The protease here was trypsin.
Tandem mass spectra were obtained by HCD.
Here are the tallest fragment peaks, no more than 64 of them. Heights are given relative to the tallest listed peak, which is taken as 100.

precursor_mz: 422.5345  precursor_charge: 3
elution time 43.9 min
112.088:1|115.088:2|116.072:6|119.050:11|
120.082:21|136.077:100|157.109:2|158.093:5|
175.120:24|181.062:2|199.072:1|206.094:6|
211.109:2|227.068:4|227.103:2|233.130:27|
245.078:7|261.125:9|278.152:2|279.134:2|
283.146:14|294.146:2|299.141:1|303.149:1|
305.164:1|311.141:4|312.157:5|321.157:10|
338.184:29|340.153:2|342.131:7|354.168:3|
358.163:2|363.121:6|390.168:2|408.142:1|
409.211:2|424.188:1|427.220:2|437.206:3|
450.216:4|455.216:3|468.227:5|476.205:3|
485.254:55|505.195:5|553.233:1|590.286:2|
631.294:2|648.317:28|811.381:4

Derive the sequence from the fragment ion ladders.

Converting the precursor at m/z 422.5345 (3+) to neutral mass gives 1264.582 Da.

The y series goes from the C-terminus, and its starting value is water plus a proton (19.018):
y1 175.120: +156.102 = R
y2 338.184: +163.064 = Y
y3 485.254: +147.070 = F
y4 648.317: +163.063 = Y
y5 811.381: +163.064 = Y
Mass difference, last y ion to MH+: 454.21 = a gap, left open

The b series goes from the N-terminus, and its starting value is a proton (1.007):
b2 245.078: +244.071 = a gap that fits D + E, or M(+15.99) + P (order open)
b3 358.163: +113.085 = L/I
b4 455.216: +97.053 = P

From these steps alone: [244.071]LPYYFYR. Any L could be I.

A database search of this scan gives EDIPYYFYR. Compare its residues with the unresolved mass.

244.071 Da is ED, whose residues add up to 244.070.
Whole peptide: calculated 1264.576 Da, measured 1264.582.

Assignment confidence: confident, 99%
Peak labels: [(112.088, "Imm-R-NH3"), (120.082, "Imm-F"), (136.077, "Imm-Y"), (157.109, "y1-H2O+"), (158.093, "y1-NH3+"), (175.120, "y1+"), (227.068, "b2-H2O+"), (233.130, "internal PY-CO"), (245.078, "b2+"), (261.125, "internal PY"), (283.146, "internal YF-CO"), (311.141, "internal YF"), (321.157, "y2-NH3+"), (338.184, "y2+"), (340.153, "b3-H2O+"), (358.163, "b3+"), (424.188, "internal PYY"), (427.220, "a4+"), (437.206, "b4-H2O+"), (455.216, "b4+"), (468.227, "y3-NH3+"), (485.254, "y3+"), (631.294, "y4-NH3+"), (648.317, "y4+"), (811.381, "y5+")]